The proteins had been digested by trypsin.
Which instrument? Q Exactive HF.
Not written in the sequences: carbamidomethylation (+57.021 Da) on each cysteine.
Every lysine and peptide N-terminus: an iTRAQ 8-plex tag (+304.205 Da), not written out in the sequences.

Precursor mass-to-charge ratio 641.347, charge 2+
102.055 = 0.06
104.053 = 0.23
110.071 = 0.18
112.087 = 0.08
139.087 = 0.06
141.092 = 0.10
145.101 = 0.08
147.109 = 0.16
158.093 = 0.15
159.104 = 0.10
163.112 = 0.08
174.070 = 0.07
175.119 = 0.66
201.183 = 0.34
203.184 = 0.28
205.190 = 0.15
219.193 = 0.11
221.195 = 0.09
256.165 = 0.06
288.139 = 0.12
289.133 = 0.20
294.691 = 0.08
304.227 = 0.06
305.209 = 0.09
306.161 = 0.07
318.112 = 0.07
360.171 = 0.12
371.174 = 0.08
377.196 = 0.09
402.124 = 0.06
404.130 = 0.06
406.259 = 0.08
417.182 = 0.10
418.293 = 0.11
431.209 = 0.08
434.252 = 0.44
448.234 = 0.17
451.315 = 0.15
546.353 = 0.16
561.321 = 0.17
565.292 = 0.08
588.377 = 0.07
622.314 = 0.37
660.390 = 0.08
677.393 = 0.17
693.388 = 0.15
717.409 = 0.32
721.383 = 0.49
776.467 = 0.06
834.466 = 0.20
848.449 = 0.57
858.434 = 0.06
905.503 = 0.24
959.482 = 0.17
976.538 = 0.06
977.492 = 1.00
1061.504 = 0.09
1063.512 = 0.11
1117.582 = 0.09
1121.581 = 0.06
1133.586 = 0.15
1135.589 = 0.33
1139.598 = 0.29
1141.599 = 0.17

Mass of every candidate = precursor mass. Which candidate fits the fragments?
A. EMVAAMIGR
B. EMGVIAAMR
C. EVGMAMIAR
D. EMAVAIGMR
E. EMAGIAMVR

The answer is B.

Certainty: very strong
Fragment assignments:
m/z 175.119: y1
m/z 306.161: y2
m/z 377.196: y3
m/z 448.234: y4
m/z 561.321: y5
m/z 660.390: y6
m/z 717.409: y7
m/z 848.449: y8
m/z 434.252: b1
m/z 565.292: b2
m/z 622.314: b3
m/z 721.383: b4
m/z 834.466: b5
m/z 905.503: b6
m/z 976.538: b7
m/z 158.093: y1-NH3
m/z 289.133: y2-NH3
m/z 360.171: y3-NH3
m/z 431.209: y4-NH3
m/z 406.259: a1
m/z 693.388: a4
m/z 256.165: IAA internal
m/z 288.139: MGV internal
m/z 102.055: immonium E
m/z 104.053: immonium M
m/z 112.087: immonium R-NH3